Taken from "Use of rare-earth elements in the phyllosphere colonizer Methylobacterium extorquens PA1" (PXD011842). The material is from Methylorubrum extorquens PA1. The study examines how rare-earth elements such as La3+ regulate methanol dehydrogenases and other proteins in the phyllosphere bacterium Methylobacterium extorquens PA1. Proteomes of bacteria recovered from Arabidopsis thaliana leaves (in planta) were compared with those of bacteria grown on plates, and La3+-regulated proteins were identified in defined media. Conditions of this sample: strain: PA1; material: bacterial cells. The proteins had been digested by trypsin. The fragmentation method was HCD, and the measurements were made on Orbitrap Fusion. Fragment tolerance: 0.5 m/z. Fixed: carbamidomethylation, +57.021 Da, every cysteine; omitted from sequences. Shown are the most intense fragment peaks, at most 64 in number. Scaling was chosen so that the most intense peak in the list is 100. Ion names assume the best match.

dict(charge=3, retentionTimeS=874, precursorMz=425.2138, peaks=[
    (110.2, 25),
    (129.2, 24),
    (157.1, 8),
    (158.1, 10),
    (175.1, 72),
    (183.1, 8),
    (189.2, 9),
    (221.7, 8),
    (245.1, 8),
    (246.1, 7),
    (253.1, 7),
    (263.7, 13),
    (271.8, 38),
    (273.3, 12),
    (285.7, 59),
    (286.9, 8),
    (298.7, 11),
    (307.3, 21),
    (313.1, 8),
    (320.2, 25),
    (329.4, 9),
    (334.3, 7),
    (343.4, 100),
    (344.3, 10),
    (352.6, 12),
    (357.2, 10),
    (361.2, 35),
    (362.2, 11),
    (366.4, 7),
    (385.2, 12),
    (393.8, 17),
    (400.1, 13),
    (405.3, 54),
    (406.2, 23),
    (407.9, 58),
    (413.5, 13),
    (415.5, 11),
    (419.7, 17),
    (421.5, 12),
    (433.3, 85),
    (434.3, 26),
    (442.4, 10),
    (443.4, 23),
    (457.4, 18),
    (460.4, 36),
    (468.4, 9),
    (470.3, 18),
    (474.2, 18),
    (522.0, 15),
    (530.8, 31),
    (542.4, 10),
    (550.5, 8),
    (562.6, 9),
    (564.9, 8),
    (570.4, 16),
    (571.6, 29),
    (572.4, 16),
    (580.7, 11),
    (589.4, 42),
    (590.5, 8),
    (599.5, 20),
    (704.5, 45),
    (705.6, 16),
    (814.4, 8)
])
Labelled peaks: {"175.1": "y1 +R", "361.2": "y3 +AD", "460.4": "y4 +V", "589.4": "y5 +E", "704.5": "y6 +D", "352.6": "y6²⁺", "421.5": "y7²⁺ +H", "320.2": "b2 +RY", "433.3": "b3 +L", "570.4": "b4 +H", "285.7": "b4²⁺", "343.4": "b5²⁺ +D", "814.4": "b6 +E", "407.9": "b6²⁺", "457.4": "b7²⁺ +V", "334.3": "b5-H2O²⁺", "129.2": "a1", "405.3": "a3", "550.5": "b9²⁺ or y9-H2O²⁺", "110.2": "imm H", "362.2": "y3 M+1", "434.3": "b3 M+1", "590.5": "y5 M+1", "705.6": "y6 M+1"}
Ranking:
- RYLHDEVADR (99%)
Mods: none
Monoisotopic mass: 1272.6211 Da
Matched intensity: 59%
Bonds covered: 7 of 9
Observed mass: 1272.620 Da
Residues the ladder does not order: R1-Y2, A8-D9